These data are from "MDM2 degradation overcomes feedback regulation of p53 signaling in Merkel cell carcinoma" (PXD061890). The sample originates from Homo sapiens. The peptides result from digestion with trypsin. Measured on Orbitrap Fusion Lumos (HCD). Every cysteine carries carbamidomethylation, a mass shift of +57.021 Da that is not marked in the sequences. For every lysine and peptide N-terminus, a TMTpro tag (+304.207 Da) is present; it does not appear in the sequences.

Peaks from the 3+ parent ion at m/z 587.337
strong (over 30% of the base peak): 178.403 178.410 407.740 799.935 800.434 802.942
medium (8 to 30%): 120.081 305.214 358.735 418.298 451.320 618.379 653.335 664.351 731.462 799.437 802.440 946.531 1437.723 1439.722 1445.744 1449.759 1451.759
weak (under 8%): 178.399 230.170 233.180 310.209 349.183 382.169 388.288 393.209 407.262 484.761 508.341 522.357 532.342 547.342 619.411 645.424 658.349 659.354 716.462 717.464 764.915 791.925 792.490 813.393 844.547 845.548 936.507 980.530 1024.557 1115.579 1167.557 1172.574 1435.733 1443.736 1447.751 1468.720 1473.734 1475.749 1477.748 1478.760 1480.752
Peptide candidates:
  LNIWDVGGQK + a sodium ion in place of a proton (+21.982 Da) (site open) 0.40
Observed mass: 1758.989 Da
Peak labels:
451.32	y1
792.49	y5
1115.58	y7
418.30	b1
532.34	b2
645.42	b3
305.21	tag ion